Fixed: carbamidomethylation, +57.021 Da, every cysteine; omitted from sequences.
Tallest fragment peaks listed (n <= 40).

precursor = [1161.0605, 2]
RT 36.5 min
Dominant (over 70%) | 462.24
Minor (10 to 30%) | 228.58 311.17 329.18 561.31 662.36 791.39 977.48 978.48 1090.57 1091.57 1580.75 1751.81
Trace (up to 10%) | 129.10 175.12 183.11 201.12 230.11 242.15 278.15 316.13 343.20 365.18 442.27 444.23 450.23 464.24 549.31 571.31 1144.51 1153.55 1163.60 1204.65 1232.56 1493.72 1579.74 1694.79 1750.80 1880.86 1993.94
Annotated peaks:
- 278.15: y2
- 365.18: y3
- 462.24: y4
- 561.31: y5
- 662.36: y6
- 791.39: y7
- 977.48: y8
- 1090.57: y9
- 1579.74: y13
- 1750.80: y15
- 201.12: b2
- 329.18: b3
- 442.27: b4
- 571.31: b5
- 129.10: y1-H2O
- 444.23: y4-H2O
- 183.11: b2-H2O
- 311.17: b3-H2O
- 230.11: internal TQ
- 242.15: internal QL
- 316.13: internal WE
- 343.20: internal TQL
- 978.48: y8 isotope
- 1091.57: y9 isotope
Peptide: VTQLEGNSCEILWETVPSMK (prob. 99%)
Modified residues: only the fixed ones; Formula: C100H161N25O34S2; Calculated mass: 2320.1079 Da; Share of listed intensity explained: 72%; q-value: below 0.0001; Protein match: Fibronectin type III domain-containing protein 3B (FNDC3B, Q53EP0); Location: 1062-1081; Taxon: Homo sapiens

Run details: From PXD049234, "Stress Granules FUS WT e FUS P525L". Sample: Homo sapiens. Experimental condition: material: stress granule immunoprecipitate; genotype: FUS wild type; treatment: anti-GFP pull-down (GFP-G3BP1); stress: sodium arsenite 0.5 mM. Proteins were digested with trypsin. Data were collected with HCD fragmentation on Orbitrap Exploris 480.